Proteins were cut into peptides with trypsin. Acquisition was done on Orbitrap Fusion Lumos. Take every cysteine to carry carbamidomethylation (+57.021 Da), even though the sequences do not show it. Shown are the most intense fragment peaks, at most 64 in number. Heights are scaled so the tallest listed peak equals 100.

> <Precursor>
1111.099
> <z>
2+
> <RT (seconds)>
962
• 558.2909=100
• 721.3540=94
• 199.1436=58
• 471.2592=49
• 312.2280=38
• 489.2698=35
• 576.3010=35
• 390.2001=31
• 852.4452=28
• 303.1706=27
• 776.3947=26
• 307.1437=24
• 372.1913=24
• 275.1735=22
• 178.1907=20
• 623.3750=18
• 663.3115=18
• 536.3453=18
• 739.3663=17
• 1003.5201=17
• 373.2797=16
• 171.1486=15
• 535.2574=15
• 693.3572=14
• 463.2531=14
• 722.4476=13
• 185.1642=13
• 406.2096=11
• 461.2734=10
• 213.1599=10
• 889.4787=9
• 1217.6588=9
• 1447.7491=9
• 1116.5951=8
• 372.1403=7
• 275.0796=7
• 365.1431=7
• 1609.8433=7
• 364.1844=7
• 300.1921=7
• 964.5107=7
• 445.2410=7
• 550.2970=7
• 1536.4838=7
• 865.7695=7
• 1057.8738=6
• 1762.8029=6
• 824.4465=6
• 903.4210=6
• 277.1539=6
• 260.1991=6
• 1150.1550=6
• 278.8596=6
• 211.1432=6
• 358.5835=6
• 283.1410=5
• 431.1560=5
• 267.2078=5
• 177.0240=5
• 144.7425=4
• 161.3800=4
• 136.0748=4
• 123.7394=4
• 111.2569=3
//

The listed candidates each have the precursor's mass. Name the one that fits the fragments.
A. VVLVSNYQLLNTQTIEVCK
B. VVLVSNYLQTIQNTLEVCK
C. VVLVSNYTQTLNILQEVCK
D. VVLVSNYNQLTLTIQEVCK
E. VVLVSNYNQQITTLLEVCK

Choose C, VVLVSNYTQTLNILQEVCK.

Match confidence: 99%
Peaks accounted for:
- 199.14: b(2)
- 312.23: b(3)
- 776.39: y(6)
- 307.14: y(2)
- 663.31: y(5)
- 1003.52: y(8)
- 171.15: a(2)
- 535.26: y(4)
- 406.21: y(3)
- 889.48: y(7)
- 1217.66: y(10)
- 1116.60: y(9)
- 365.14: int SNY
- 1609.84: y(13)
- 300.19: int LVS
- 550.30: y(9)-NH3^2
- 136.07: immonium Y